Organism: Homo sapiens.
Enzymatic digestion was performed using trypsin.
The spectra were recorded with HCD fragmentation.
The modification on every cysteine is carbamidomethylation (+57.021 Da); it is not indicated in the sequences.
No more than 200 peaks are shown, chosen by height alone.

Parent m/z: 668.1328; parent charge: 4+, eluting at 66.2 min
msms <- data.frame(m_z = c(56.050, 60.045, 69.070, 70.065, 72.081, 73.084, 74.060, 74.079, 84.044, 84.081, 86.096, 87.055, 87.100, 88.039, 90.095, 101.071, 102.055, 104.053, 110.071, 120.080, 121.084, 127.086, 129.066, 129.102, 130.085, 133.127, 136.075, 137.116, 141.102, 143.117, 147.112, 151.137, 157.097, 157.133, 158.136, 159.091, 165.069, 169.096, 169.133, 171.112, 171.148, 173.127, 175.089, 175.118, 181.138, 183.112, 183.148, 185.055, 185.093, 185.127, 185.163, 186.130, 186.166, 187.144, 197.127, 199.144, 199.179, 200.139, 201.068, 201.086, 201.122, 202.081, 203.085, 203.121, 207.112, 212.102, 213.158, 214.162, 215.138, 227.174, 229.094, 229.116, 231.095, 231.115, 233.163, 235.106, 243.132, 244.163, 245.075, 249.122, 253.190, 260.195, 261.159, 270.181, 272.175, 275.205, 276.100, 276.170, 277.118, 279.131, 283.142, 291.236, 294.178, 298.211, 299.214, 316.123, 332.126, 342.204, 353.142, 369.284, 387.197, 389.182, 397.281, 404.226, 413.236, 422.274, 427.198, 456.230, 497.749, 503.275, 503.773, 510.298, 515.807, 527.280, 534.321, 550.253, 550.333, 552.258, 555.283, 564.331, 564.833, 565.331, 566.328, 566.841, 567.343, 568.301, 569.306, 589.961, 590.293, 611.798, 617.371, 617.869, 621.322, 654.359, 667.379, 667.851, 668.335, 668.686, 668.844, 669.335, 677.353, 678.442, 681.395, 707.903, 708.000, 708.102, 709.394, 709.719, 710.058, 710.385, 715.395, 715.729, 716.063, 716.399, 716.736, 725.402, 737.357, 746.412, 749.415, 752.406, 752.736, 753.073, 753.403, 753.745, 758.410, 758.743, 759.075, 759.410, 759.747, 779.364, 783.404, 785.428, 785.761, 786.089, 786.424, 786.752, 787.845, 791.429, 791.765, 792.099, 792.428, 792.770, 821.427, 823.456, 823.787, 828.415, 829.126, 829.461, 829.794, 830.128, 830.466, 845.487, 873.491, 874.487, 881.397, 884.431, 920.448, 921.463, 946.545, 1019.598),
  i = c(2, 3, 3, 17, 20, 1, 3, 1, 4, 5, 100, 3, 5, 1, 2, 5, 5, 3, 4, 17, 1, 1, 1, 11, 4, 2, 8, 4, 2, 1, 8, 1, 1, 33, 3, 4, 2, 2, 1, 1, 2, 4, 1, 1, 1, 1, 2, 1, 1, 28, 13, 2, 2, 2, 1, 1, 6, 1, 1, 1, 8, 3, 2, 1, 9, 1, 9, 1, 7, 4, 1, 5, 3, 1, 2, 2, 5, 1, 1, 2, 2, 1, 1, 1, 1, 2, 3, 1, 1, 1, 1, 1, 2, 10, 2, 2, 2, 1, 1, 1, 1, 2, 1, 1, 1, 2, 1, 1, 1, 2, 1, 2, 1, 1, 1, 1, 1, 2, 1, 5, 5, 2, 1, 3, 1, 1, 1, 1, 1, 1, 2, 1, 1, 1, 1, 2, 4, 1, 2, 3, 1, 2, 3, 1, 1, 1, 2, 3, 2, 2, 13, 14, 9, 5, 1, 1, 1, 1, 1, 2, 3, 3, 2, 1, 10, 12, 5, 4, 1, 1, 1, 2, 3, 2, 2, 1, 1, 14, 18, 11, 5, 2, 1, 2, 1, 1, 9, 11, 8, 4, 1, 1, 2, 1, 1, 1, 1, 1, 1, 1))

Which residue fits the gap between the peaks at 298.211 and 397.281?
The gap comes to 99.070. The residue that fits is valine (V), residue mass 99.068.

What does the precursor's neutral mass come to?
Subtract 1.00728 from the m/z and multiply the result by 4: 2668.502 Da.

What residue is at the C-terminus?
K (lysine).

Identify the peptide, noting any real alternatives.
- ALIVEPSRELAEQTLNNIKQFKK [secure]

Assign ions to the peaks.
60.045 (imm. S) | 70.065 (imm. P) | 72.081 (imm. V) | 73.084 (imm. V isotope) | 74.060 (y1^2) | 84.044 (imm. E-18) | 84.081 (imm. K-17) | 86.096 (imm. L/I) | 87.055 (imm. N) | 87.100 (imm. L/I isotope) | 101.071 (imm. Q) | 102.055 (imm. E) | 120.080 (imm. F) | 121.084 (imm. F isotope) | 129.102 (y1-18) | 130.085 (y1-17) | 147.112 (y1) | 157.097 (int(PS-28)) | 157.133 (a2) | 158.136 (a2 isotope) | 185.093 (int(PS)) | 185.127 (b2) | 185.163 (int(IV-28)) | 186.130 (b2 isotope) | 186.166 (int(IV-28) isotope) | 187.144 (int(TL-28)) | 197.127 (int(TL-18)) | 199.179 (int(LI-28)) | 201.086 (int(AE)) | 201.122 (int(VE-28)) | 213.158 (int(IV)) | 214.162 (int(IV) isotope) | 215.138 (int(TL)) | 227.174 (int(LI)) | 229.094 (int(NN)) | 229.116 (int(VE)) | 243.132 (int(EL)) | 275.205 (y2) | 276.170 (int(FK)) | 298.211 (b3) | 299.214 (b3 isotope) | 369.284 (a4) | 397.281 (b4) | 404.226 (int(KQF)) | 422.274 (y3) | 510.298 (y8^2) | 550.333 (y4) | 566.841 (y9^2) | 567.343 (y9^2 isotope) | 617.371 (y10^2) | 617.869 (y10^2 isotope) | 681.395 (y11^2) | 715.395 (y18^3) | 715.729 (y18^3 isotope) | 716.063 (y18^3 2nd isotope) | 716.399 (y18^3 3rd isotope) | 758.410 (y19^3) | 758.743 (y19^3 isotope) | 759.075 (y19^3 2nd isotope) | 759.410 (y19^3 3rd isotope) | 791.429 (y20^3) | 791.765 (y20^3 isotope) | 792.099 (y20^3 2nd isotope) | 792.428 (y20^3 3rd isotope) | 829.126 (y21^3) | 829.461 (y21^3 isotope) | 829.794 (y21^3 2nd isotope) | 830.128 (y21^3 3rd isotope) | 1019.598 (y8)

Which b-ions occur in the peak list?
b2, b3 and b4.

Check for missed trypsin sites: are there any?
3 left uncut: after R8, K19 and K22.

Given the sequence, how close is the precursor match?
+4.1 ppm, based on a calculated m/z of 668.1301.